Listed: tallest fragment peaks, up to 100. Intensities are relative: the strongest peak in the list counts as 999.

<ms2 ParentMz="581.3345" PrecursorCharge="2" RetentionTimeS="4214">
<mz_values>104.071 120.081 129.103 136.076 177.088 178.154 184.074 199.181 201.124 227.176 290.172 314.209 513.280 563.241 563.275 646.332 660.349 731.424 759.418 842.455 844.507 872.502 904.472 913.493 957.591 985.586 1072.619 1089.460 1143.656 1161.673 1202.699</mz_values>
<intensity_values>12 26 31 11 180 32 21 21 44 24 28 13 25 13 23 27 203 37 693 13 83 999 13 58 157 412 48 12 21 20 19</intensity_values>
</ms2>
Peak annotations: {"y2": 177.088, "y3": 290.172, "b4": 513.280, "b5": 660.349, "b6": 759.418, "b7": 872.502, "b8": 985.586, "b9": 1072.619, "a6": 731.424, "a7": 844.507, "a8": 957.591, "precursor": 1161.673, "int LI-CO": 199.181, "int IS": 201.124, "int LI": 227.176, "int LIS": 314.209, "Imm-F": 120.081}
Assignment: REQVFVLISA
Posterior probability: 99%
Chemical formula: C53H88N14O15; Calculated monoisotopic mass: 1160.6554 Da; Matched intensity: 91%; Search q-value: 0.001; From protein: MFS-type transporter SLC18B1 (SLC18B1, Q6NT16); Position in protein: 31-40; Order not fixed by the main ion series: R1-V4

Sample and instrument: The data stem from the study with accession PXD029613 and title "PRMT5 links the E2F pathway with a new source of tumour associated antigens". The sample comes from Homo sapiens. Recorded for this sample: strain: HCT116; material: colon cancer cells. Proteolytic digestion was not part of the sample preparation. The instrument in this experiment was Orbitrap Fusion Lumos.